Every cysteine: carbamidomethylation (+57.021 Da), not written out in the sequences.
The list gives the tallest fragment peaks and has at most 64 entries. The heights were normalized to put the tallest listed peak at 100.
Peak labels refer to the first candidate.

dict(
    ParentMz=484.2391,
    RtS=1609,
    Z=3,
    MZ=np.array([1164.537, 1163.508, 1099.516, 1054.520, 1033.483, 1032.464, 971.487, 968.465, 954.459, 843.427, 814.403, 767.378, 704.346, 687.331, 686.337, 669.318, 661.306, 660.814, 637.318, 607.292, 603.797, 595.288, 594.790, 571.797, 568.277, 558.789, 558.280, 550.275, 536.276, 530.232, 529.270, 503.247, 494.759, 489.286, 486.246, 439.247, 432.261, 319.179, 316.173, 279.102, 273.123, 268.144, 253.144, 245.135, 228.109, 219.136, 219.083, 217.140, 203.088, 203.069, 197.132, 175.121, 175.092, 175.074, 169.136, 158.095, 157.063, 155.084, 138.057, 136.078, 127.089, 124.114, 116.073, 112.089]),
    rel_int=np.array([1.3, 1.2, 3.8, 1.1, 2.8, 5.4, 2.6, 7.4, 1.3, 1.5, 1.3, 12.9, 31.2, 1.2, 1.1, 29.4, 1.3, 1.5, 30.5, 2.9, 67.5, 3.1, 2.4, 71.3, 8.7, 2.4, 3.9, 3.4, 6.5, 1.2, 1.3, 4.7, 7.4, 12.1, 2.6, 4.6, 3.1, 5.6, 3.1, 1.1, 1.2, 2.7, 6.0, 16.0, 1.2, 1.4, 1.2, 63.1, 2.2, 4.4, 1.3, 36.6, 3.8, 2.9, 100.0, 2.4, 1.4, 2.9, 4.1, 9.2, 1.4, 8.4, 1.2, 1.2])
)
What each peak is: y1 +R (175.121); y4 +PYD (550.275); y5 +G (607.292); y6 +P (704.346); y8(2+) +QR (494.759); y9(2+) +M(ox) (568.277); y10(2+) +A (603.797); y11(2+) +M (669.318); b2 +LM (245.135); b3 +A (316.173); y1-NH3 (158.095); y2-NH3 (273.123); y6-H2O (686.337); y7-NH3 (843.427); y8-NH3 (971.487); y8-NH3(2+) (486.246); y9-CH4SO(2+) (536.276); y10-CH4SO(2+) (571.797); y10-H2O(2+) (594.790); y10-NH3(2+) (595.288); y11-CH4SO(2+) (637.318); a2 (217.140); internal PG-CO (127.089); internal PG (155.084); internal MA-CO (175.092); internal MA (203.088); internal AM(ox) (219.083); internal YD (279.102); internal QRPG (439.247); internal AM(ox)QR (503.247); internal PGPYD (530.232); imm R-NH3 (112.089); imm Y (136.078)
Possible sequences:
#1 LMAM(ox)QRPGPYDR, probability 99%
PTMs: oxidation on M4 | Calculated monoisotopic mass: 1449.6857 Da | Precursor mass error: +6.7 ppm | Precursor neutral mass: 1449.695 Da | Residues the ladder does not order: Q5-R6, P9-D11

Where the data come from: The biological source of the sample is Homo sapiens. Peptides were produced with trypsin as the protease. Which fragmentation method? HCD.